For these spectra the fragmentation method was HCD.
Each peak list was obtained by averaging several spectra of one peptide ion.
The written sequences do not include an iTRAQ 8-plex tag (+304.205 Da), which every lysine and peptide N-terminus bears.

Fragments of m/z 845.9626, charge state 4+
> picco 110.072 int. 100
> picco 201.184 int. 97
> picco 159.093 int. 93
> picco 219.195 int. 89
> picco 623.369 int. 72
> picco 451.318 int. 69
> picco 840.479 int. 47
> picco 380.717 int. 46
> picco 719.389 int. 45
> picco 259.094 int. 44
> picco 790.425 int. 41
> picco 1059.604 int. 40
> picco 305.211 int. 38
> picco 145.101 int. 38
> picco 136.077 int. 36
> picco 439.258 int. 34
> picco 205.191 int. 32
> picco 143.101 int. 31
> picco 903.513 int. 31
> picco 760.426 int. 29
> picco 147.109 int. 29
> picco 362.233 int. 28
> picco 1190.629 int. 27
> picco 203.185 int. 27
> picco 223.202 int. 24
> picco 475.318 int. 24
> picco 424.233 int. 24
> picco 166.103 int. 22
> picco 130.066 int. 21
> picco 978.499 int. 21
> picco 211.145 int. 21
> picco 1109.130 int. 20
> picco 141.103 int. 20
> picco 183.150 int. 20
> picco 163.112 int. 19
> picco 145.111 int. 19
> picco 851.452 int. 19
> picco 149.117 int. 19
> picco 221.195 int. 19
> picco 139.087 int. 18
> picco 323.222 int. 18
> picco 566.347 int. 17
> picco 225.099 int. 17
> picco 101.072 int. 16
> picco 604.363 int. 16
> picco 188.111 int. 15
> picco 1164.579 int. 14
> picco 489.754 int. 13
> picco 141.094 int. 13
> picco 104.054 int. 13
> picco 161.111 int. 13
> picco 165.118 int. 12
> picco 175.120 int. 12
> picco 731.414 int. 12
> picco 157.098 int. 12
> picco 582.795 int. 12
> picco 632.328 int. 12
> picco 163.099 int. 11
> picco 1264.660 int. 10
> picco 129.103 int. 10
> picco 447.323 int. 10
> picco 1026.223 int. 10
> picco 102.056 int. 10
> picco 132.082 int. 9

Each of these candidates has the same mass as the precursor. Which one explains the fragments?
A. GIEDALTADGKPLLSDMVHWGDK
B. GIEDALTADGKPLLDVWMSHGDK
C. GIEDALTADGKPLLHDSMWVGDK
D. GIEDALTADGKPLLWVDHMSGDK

Result: B, GIEDALTADGKPLLDVWMSHGDK. b and y ions that find a matching peak: 12 for A, 22 for B, 12 for C and 14 for D.

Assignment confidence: near certain
Fragment assignments: immonium E (102.056), immonium M (104.054), immonium H (110.072), immonium W (159.093), int. PL-CO (183.150), int. PL (211.145), int. SH (225.099), tag ion (305.211), b1 (362.233), y4++ (380.717), y5++ (424.233), int. PLLD (439.258), a2 (447.323), y1 (451.318), b2 (475.318), y6++ (489.754), y2 (566.347), y7++ (582.795), b3 (604.363), y3 (623.369), y8++ (632.328), b4 (719.389), y4 (760.426), b5 (790.425), b11++ (840.479), y12++ (851.452), b6 (903.513), y6 (978.499), b15++ (1059.604), b16++ (1109.130), y7 (1164.579), b9 (1190.629)